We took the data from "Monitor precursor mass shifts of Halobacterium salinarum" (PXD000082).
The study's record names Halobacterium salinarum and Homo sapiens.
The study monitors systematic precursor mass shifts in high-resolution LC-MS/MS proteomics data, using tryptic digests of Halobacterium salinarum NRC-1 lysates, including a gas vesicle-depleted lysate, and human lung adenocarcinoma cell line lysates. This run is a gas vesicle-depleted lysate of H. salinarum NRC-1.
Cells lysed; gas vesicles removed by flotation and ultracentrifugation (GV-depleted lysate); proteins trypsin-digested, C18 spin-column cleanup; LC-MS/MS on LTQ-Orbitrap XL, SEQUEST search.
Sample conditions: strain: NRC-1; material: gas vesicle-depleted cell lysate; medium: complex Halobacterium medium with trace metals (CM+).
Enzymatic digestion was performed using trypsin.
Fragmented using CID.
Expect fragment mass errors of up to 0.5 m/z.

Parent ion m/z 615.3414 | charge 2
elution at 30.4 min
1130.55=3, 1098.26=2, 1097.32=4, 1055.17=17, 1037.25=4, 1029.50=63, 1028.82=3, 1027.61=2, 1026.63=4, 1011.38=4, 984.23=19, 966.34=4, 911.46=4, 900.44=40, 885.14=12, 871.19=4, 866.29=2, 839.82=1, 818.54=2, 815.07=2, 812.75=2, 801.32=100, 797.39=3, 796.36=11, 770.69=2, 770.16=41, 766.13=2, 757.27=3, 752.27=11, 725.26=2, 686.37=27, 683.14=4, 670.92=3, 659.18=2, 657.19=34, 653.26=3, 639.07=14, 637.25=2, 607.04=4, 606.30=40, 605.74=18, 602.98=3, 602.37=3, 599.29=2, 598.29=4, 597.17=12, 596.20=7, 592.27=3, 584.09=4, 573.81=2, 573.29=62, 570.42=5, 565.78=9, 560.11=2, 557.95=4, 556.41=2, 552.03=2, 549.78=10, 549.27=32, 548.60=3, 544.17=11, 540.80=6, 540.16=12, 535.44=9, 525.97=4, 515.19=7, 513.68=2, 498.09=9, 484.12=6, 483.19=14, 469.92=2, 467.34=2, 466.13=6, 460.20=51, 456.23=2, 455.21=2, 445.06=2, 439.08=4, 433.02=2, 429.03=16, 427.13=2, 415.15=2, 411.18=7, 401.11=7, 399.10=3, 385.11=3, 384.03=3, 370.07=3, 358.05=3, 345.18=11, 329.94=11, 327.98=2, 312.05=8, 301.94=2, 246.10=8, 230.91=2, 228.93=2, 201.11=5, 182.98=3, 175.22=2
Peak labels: 246.10 y2+ +AR | 345.18 y3+ +V | 460.20 y4+ +D | 573.29 y5+ +I | 686.37 y6+ +I | 801.32 y7+ +D | 900.44 y8+ +V | 1029.50 y9+ +E | 1130.55 y10+ +T | 565.78 y10++ | 201.11 b2+ +VT | 329.94 b3+ +E | 429.03 b4+ +V | 544.17 b5+ +D | 657.19 b6+ +I | 770.16 b7+ +I | 885.14 b8+ +D | 984.23 b9+ +V | 1011.38 y9-H2O+ | 182.98 b2-H2O+ | 312.05 b3-H2O+ | 411.18 b4-H2O+ | 639.07 b6-H2O+ | 752.27 b7-H2O+ | 966.34 b9-H2O+ | 301.94 a3+ | 606.30 precursor-H2O++
Possible sequences:
#1 VTEVDIIDVAR (very high)
Calculated monoisotopic mass: 1228.6663 Da; Mass error: +1.6 ppm; Explained intensity: 65%; Bond coverage: 9 of 10; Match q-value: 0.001; Taxon: Halobacterium salinarum; Measured neutral mass: 1228.668 Da; Peptide ends: one end was not made by the enzyme